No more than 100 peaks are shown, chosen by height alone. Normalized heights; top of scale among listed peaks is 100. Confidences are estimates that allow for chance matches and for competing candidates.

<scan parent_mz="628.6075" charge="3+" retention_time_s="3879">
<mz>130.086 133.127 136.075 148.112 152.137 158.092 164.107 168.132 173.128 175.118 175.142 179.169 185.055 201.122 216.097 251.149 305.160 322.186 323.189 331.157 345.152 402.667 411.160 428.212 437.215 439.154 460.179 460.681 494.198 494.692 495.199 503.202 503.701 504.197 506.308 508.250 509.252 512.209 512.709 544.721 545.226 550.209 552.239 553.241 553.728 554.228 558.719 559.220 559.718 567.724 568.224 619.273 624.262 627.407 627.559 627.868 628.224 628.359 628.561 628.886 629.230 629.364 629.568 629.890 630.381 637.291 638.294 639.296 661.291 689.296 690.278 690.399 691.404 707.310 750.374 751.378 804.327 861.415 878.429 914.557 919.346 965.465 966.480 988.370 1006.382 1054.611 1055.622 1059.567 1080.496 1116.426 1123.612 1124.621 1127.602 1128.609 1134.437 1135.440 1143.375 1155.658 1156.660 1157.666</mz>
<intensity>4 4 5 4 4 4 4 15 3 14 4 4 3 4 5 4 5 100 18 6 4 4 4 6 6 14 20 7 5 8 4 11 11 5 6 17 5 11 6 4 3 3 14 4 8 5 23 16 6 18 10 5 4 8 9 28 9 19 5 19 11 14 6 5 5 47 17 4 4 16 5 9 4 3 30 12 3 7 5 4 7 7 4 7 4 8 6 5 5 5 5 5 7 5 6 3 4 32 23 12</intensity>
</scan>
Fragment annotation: 322.186: y2, 637.291: y5, 750.374: y6, 558.719: b10-H2O++, 460.179: b8++, 323.189: y2 iso1, 567.724: b10++, 638.294: y5 iso1, 508.250: y4, 559.220: b10-H2O++ iso1, 175.118: y1, 751.378: y6 iso1, 503.701: b9++, 568.224: b10++ iso1, 494.692: b9-H2O++, 460.681: b8++ iso1, 988.370: b9-H2O, 919.346: b8, 965.465: y8, 861.415: y7-NH3, 559.718: b10-H2O++ iso2, 1134.437: b10, 437.215: y3, 509.252: y4 iso1, 305.160: y2-NH3, 1116.426: b10-H2O, 878.429: y7, 619.273: y5-H2O, 1080.496: y9, 690.278: b6, 216.097: int SQ, 1006.382: b9, 624.262: b11++, 639.296: y5 iso2, 251.149: int HL, 158.092: y1-NH3, 402.667: b7++, 804.327: b7, 1135.440: b10 iso1
Top hit: (carb)-SGDHLHNDSQIEADFR (confidence 99%)
Mods: carbamylation on the N-terminus
Molecular formula: C77H114N26O30
Calculated mass: 1882.8194 Da
Mass error: -9.9 ppm
From protein: DNA topoisomerase 1 (TOP1, P11387)
Protein positions: 2-17
Precursor neutral mass: 1882.801 Da
Order not shown by the fragments: S1-H6

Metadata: The sample derives from Homo sapiens. Proteolytic enzyme: trypsin. Fragmentation = HCD.